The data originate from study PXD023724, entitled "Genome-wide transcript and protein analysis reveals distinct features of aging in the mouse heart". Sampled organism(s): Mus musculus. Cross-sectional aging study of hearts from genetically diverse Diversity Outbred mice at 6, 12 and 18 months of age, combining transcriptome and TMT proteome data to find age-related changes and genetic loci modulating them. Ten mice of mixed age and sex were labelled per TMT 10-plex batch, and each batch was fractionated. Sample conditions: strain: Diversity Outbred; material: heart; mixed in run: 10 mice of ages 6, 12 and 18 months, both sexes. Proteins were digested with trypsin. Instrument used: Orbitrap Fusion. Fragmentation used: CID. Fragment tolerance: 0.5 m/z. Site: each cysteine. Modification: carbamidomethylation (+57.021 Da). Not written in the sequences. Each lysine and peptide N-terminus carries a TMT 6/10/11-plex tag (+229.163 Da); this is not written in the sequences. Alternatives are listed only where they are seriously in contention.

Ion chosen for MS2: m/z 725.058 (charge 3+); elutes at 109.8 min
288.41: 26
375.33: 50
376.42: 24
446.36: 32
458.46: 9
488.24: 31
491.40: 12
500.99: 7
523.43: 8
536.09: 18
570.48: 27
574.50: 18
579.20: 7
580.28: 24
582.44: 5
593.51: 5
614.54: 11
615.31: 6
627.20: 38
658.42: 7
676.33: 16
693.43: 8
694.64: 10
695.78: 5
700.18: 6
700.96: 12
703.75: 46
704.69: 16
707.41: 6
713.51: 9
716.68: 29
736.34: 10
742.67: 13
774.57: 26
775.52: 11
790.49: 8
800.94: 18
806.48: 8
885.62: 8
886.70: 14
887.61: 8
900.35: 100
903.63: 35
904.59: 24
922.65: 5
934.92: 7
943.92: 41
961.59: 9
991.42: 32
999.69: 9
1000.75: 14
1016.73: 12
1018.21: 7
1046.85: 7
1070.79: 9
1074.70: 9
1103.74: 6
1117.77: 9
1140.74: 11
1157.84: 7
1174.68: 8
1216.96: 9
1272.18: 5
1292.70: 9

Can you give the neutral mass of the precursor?
2172.152 Da, calculated as (m/z − 1.00728) × 3.

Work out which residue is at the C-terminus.
Arginine, written R.

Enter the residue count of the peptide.
19 residues long.

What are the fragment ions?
{"y2": 288.41, "y3": 375.33, "y4": 446.36, "b9^2": 536.09, "b10-H2O^2": 570.48, "y5": 574.50, "b4": 614.54, "b11-H2O^2": 627.20, "y6": 703.75, "y6+i": 704.69, "y14^2": 716.68, "b13^2": 736.34, "b5": 742.67, "y7": 774.57, "y7+i": 775.52, "y8-H2O": 885.62, "b7": 886.70, "b7+i": 887.61, "b16^2": 900.35, "y8": 903.63, "y8+i": 904.59, "b17-H2O^2": 934.92, "b17^2": 943.92, "b18-H2O^2": 991.42, "b8": 999.69, "y9": 1016.73, "b9": 1070.79, "y10": 1103.74, "b10": 1157.84, "y11": 1174.68}

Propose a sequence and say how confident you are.
EAAIQGSLASLEAEQASIR (confident)

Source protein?
FYVE and coiled-coil domain-containing protein 1 (Fyco1, Q8VDC1), residues 617 to 635.

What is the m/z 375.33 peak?
The peak at m/z 375.33 is the ion y3, which here means the last 3 residues (SIR), charge 1+.